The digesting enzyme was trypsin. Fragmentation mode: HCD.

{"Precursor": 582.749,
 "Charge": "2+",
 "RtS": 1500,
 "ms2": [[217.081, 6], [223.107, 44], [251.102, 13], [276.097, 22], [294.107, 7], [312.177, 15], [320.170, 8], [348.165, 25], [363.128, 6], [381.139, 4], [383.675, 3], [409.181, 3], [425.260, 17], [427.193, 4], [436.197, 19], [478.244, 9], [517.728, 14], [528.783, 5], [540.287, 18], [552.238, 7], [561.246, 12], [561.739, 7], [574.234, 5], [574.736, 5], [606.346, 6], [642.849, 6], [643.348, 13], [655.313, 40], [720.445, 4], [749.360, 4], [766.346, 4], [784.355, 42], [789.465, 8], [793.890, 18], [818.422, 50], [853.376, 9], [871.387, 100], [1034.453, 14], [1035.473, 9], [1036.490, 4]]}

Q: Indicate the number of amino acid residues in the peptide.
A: The peptide is 9 residues long.

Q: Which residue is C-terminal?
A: Arginine, symbol R.

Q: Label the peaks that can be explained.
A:
- 217.081: int SE
- 223.107: int YS-CO
- 251.102: int YS
- 276.097: b2-H2O
- 294.107: b2
- 312.177: y2
- 363.128: b3-H2O
- 381.139: b3
- 383.675: y6-H2O^2
- 425.260: y3
- 427.193: y7-H2O^2
- 436.197: y7^2
- 517.728: y8^2
- 540.287: y4
- 574.234: p-NH3^2
- 574.736: p-NH3^2 13C
- 655.313: y5
- 766.346: y6-H2O
- 784.355: y6
- 853.376: y7-H2O
- 871.387: y7
- 1034.453: y8

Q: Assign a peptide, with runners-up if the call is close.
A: (+43.01)-SYSEDDIHR
Chance of being right: 0.99